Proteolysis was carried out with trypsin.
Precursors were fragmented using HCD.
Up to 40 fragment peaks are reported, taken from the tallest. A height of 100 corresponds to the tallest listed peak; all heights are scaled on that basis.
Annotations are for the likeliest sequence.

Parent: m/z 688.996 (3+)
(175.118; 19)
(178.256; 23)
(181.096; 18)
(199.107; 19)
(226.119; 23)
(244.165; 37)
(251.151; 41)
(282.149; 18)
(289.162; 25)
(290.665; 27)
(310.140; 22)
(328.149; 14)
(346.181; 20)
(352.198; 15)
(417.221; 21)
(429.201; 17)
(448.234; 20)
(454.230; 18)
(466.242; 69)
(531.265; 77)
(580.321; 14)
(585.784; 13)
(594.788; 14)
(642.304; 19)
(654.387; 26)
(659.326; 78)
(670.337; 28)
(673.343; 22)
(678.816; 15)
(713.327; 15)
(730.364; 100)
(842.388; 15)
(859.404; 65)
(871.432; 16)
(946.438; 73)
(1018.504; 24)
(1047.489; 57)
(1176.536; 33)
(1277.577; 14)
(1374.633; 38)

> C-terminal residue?
It is arginine (R).

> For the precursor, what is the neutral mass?
Using (m/z − 1.00728) × 3, the mass is 2063.966 Da.

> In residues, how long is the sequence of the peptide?
Peptide length = 18 residues.

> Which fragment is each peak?
175.118 y1 +R
289.162 y2 +N
417.221 y3 +Q
531.265 y4 +N
659.326 y5 +Q
730.364 y6 +A
859.404 y7 +E
946.438 y8 +S
1047.489 y9 +T
1176.536 y10 +E
1277.577 y11 +T
1374.633 y12 +P
251.151 b2 +LH
352.198 b3 +T
466.242 b4 +N
282.149 b5++ +P
346.181 b6++ +Q
1018.504 b9 +PTE
642.304 y5-NH3
713.327 y6-NH3
842.388 y7-NH3
678.816 y12-H2O++
448.234 b4-H2O
673.343 b6-H2O
871.432 b8-H2O
594.788 b11-H2O++
181.096 int PT-H2O
199.107 int PT
226.119 int PQ
310.140 int PTE-H2O
328.149 int PTE
429.201 int PTET

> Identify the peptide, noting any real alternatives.
LHTNPQPTETSEAQNQNR (99%)